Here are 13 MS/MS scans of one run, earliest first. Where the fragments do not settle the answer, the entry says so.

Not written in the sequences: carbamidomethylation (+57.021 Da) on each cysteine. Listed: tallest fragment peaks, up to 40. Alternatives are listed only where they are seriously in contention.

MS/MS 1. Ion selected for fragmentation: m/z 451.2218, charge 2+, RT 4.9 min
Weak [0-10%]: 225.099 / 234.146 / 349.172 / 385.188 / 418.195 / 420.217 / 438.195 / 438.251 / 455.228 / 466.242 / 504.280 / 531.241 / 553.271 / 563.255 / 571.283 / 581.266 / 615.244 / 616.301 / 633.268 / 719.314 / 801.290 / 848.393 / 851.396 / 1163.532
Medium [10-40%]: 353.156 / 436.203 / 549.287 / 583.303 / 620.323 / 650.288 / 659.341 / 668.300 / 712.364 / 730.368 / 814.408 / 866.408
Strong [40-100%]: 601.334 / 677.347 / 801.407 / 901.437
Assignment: SHGALSDSK [very strong]
Modifications: none
Bonds covered: 7 of 8
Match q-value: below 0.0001
Taxon: Mus musculus
Ions assigned: 225.10 = b2 | 234.15 = y2 | 349.17 = y3 | 353.16 = b4 | 418.20 = y4-H2O | 436.20 = y4 | 466.24 = b5 | 549.29 = y5 | 553.27 = b6 | 620.32 = y6 | 650.29 = b7-H2O | 659.34 = y7-H2O | 668.30 = b7 | 677.35 = y7 | 814.41 = y8 | 901.44 = prec

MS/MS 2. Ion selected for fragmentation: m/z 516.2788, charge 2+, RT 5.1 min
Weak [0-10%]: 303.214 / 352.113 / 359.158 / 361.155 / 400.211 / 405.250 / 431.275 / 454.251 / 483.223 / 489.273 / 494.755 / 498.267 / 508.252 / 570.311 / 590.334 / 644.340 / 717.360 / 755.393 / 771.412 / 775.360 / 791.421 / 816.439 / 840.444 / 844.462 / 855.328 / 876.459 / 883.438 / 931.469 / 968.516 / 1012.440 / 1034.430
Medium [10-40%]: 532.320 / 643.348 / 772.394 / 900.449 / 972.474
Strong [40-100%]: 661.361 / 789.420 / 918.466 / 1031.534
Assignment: IEQETQKR [very strong]
Modifications: none
Bonds covered: 6 of 7
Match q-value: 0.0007
Taxon: Mus musculus
Ions assigned: 303.21 = y2 | 359.16 = internal-QET | 431.28 = y3 | 532.32 = y4 | 643.35 = y5-H2O | 644.34 = y5-NH3 | 661.36 = y5 | 771.41 = y6-H2O | 772.39 = y6-NH3 | 789.42 = y6 | 900.45 = y7-H2O | 918.47 = y7

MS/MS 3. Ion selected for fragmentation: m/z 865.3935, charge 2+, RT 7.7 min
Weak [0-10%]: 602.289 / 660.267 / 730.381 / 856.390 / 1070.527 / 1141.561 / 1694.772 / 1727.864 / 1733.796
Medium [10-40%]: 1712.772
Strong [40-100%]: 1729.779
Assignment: EGCLEAPQDKPDQSR [strong]
Modifications: only the fixed ones
Bonds covered: 4 of 14
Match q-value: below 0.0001
Taxon: Mus musculus
Ions assigned: 602.29 = y5 | 660.27 = b6 | 730.38 = y6 | 856.39 = prec-H2O²⁺ | 1070.53 = y9 | 1141.56 = y10 | 1729.78 = prec

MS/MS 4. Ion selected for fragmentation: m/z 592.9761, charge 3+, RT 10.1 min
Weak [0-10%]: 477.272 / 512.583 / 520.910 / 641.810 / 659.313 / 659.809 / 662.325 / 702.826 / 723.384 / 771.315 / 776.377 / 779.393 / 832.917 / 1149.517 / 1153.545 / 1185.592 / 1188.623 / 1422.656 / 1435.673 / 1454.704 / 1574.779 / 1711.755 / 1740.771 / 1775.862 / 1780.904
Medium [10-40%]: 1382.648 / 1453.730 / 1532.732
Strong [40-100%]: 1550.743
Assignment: IIPATQEEDRFKDSK [strong]
Modifications: none
Bonds covered: 4 of 14
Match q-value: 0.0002
Taxon: Mus musculus
Ions assigned: 477.27 = y4 | 1153.55 = y9 | 1382.65 = y11 | 1435.67 = y12-H2O | 1532.73 = y13-H2O | 1550.74 = y13

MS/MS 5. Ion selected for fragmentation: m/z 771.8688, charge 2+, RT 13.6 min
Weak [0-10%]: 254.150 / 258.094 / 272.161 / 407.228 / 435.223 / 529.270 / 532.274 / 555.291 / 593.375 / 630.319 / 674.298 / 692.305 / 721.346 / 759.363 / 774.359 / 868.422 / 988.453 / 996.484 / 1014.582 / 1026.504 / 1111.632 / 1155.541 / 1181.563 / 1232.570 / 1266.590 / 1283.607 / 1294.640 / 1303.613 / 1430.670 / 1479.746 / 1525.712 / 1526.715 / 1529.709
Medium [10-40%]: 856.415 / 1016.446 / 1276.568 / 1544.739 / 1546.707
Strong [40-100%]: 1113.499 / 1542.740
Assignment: (-17.03)-QKAPFPATCEAPSR [strong]
Modifications: cyclisation to pyroglutamate on the N-terminus
Bonds covered: 4 of 13
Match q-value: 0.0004
Taxon: Mus musculus
Ions assigned: 555.29 = b5 | 674.30 = internal-PFPATC | 988.45 = y9 | 1113.50 = b10 | 1232.57 = y11 | 1303.61 = y12 | 1542.74 = prec
Looks chimeric with: LFQEDNGM(+15.99)PVHLK [z=2] - 593.38 = y5 | 1026.50 = y9 | 1155.54 = y10 | 1283.61 = y11 | 1430.67 = y12

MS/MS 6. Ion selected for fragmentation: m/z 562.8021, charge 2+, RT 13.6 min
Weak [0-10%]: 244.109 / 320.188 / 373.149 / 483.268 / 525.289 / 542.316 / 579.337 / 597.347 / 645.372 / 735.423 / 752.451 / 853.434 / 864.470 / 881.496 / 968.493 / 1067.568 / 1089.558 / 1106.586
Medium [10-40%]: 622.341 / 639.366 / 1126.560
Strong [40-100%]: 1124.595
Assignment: GWELPGGRPR [very strong]
Modifications: none
Bonds covered: 6 of 9
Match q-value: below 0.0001
Taxon: Mus musculus
Ions assigned: 244.11 = b2 | 320.19 = y6²⁺ | 373.15 = b3 | 525.29 = y5-NH3 | 542.32 = y5 | 622.34 = y6-NH3 | 639.37 = y6 | 735.42 = y7-NH3 | 752.45 = y7 | 853.43 = b8 | 864.47 = y8-NH3 | 881.50 = y8 | 1067.57 = y9 | 1124.60 = prec

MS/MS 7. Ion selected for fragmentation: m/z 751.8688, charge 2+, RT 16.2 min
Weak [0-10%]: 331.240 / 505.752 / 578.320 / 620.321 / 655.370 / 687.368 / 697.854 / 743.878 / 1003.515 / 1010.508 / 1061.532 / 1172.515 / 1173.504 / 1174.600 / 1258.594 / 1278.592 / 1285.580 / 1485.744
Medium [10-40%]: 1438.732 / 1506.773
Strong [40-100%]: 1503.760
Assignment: TYLDM(+15.99)NRFDLAK [strong]
Modifications: oxidation on M5
Bonds covered: 3 of 11
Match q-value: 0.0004
Taxon: Mus musculus
Ions assigned: 331.24 = y3 | 505.75 = y8²⁺ | 1010.51 = y8 | 1061.53 = y9-CH4SO | 1172.52 = b9 | 1285.58 = b10

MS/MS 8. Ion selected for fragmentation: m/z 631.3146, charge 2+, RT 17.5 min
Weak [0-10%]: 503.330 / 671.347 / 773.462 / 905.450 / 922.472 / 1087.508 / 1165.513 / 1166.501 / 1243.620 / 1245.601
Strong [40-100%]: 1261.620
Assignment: (-17.03)-QVESFEDLRR [weak]
Ions assigned: 671.35 = y5-NH3 | 905.45 = y7-NH3 | 922.47 = y7 | 1087.51 = b9 | 1261.62 = prec

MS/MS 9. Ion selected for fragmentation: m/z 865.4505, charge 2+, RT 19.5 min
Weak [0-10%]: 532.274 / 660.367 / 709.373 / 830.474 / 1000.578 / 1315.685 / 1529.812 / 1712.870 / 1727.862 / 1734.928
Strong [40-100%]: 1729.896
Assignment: AEITDAEGLGLKLEDR [strong]
Modifications: none
Bonds covered: 6 of 15
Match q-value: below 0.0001
Taxon: Mus musculus
Ions assigned: 532.27 = y4 | 660.37 = y5 | 830.47 = y7 | 1000.58 = y9 | 1315.69 = y12 | 1529.81 = y14 | 1729.90 = prec

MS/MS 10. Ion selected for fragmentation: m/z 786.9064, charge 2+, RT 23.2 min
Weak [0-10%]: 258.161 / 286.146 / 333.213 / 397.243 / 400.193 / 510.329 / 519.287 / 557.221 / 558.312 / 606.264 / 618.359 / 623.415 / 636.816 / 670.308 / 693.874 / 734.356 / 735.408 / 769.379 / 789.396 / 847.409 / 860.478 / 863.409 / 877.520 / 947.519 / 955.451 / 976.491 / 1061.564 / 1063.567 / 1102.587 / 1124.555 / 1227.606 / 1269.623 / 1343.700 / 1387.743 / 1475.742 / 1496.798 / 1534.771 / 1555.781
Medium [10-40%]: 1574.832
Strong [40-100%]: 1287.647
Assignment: WVPENSEIVWSVK [very strong]
Modifications: none
Bonds covered: 8 of 12
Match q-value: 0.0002
Taxon: Mus musculus
Ions assigned: 258.16 = a2 | 333.21 = y3 | 519.29 = y4 | 557.22 = internal-PENSE | 618.36 = y5 | 670.31 = internal-PENSEI | 693.87 = y12²⁺ | 860.48 = y7 | 947.52 = y8 | 955.45 = b8 | 1061.56 = y9 | 1287.65 = y11

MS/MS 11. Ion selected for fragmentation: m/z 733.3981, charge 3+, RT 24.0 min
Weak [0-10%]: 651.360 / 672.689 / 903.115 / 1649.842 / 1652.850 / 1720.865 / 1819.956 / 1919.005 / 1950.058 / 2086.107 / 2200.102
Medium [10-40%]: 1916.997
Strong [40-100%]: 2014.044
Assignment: LAPPVAPGKPQLDLFSCM(+15.99)LK [strong]
Modifications: oxidation on M18
Bonds covered: 5 of 19
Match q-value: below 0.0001
Taxon: Mus musculus
Ions assigned: 1649.84 = y14 | 1720.87 = y15 | 1819.96 = y16 | 1917.00 = y17 | 1950.06 = y18-CH4SO | 2014.04 = y18

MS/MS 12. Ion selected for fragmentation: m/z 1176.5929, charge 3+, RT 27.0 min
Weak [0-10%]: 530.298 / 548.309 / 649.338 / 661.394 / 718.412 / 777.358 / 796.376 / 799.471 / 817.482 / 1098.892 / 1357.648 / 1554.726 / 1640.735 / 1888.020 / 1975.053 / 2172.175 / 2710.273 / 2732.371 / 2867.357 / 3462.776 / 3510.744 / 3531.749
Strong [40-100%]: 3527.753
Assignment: AYLTVLGVPEKPQISGFSSPVM(+15.99)EGDLM(+15.99)QLTCK [strong]
Modifications: oxidation on M22 and oxidation on M27
Bonds covered: 8 of 31
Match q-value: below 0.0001
Taxon: Mus musculus
Ions assigned: 530.30 = b5-H2O | 548.31 = b5 | 649.34 = y5 | 661.39 = b6 | 718.41 = b7 | 777.36 = y13²⁺ | 796.38 = y6 | 799.47 = b8-H2O | 817.48 = b8 | 1640.74 = y14 | 1888.02 = b18 | 1975.05 = b19 | 2732.37 = b26 | 2867.36 = y26 | 3527.75 = prec

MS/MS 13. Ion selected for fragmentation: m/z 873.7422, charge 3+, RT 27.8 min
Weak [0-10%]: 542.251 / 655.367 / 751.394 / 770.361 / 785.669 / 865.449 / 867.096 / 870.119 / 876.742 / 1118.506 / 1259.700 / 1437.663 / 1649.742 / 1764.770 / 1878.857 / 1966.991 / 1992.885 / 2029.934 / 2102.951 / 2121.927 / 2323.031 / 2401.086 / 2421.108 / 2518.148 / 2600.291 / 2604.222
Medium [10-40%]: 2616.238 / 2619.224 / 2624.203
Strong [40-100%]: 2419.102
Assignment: SLPSLEDIDPDVLDSM(+15.99)HSLGCFR [strong]
Modifications: oxidation on M16
Bonds covered: 6 of 22
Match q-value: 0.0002
Taxon: Mus musculus
Ions assigned: 1437.66 = y12 | 1649.74 = y14 | 1764.77 = y15 | 1992.89 = y17 | 2121.93 = y18 | 2401.09 = y21-H2O | 2419.10 = y21 | 2619.22 = prec

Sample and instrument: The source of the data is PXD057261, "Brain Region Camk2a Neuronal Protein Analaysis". The material is from Mus musculus. Sample details: extract: BONCAT-labelled protein enrichment (DBCO beads). The proteins underwent trypsin digestion. Spectrometer: timsTOF Pro.